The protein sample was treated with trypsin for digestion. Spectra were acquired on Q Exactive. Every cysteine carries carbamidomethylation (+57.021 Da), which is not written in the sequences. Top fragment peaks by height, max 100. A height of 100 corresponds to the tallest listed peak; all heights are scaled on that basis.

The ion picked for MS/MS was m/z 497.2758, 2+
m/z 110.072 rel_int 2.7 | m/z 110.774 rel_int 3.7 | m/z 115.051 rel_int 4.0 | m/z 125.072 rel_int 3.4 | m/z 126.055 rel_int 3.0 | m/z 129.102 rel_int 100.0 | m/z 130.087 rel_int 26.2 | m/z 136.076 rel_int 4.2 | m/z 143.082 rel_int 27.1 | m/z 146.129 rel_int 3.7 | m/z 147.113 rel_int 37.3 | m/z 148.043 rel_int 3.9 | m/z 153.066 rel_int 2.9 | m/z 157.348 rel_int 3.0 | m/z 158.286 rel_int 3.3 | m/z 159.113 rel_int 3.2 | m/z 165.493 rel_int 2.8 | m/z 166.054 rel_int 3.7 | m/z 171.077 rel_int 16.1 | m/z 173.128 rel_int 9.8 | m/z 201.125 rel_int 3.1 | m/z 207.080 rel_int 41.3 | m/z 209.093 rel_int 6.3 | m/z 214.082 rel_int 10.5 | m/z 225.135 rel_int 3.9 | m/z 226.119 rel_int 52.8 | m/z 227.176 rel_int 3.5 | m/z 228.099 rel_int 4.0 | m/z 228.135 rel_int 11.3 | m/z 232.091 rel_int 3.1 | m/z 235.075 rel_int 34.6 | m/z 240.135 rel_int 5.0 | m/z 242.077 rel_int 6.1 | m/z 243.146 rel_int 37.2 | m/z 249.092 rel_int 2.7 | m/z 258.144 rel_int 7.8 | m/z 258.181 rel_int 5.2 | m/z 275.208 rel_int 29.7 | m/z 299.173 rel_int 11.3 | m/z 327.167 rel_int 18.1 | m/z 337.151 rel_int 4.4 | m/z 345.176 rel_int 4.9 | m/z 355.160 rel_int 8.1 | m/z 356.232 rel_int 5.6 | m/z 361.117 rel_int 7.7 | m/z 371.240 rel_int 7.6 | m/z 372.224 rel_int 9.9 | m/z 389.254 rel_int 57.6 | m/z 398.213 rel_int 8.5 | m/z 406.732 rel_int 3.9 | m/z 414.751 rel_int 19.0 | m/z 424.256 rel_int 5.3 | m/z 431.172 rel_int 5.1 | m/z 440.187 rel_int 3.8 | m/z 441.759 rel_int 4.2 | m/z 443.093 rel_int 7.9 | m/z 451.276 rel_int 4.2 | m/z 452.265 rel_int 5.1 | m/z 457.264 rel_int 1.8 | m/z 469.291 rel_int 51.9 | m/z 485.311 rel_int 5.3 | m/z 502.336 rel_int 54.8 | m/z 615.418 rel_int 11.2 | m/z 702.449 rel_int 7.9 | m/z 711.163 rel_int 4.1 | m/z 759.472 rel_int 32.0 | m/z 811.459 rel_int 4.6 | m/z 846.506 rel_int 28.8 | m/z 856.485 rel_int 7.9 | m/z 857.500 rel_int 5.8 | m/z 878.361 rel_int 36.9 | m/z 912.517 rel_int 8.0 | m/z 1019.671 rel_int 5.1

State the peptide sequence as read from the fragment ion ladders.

Precursor m/z 497.2758 at 2+ works out to 992.537 Da neutral mass.

Reading the y ions from the C-terminus, with water plus a proton (19.018) as the start:
y1 147.113: +128.095 = K
y2 275.208: +128.095 = K
y3 389.254: +114.046 = N
y4 502.336: +113.082 = L/I
y5 615.418: +113.082 = L/I
y6 702.449: +87.031 = S
y7 759.472: +57.023 = G
y8 846.506: +87.034 = S
From: last y ion; to: whole peptide (MH+); difference: 147.04 = M(+15.99)

The peptide matched here is M[+15.9949]SGSIINKK; its mass is calculated as 992.532 Da. These steps cannot tell L from I.

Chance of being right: 99%
Peak identities: 129.102 = y1-H2O, 389.254 = y3, 502.336 = y4, 207.080 = a2, 147.113 = y1, 243.146 = internal NK, 235.075 = b2, 759.472 = y7, 275.208 = y2, 846.506 = y8, 130.087 = y1-NH3, 414.751 = y8-H2O++, 171.077 = b2-CH4SO, 228.135 = internal IN, 615.418 = y5, 214.082 = internal SGS-H2O, 372.224 = y3-NH3, 173.128 = internal SI-CO, 702.449 = y6, 258.144 = internal GSI, 361.117 = b4-H2O, 371.240 = y7-H2O++, 356.232 = internal INK, 485.311 = y4-NH3, 258.181 = y2-NH3, 240.135 = internal GSI-H2O, 345.176 = internal SGSI, 228.099 = b3-CH4SO, 227.176 = internal II, 232.091 = internal SGS, 201.125 = internal SI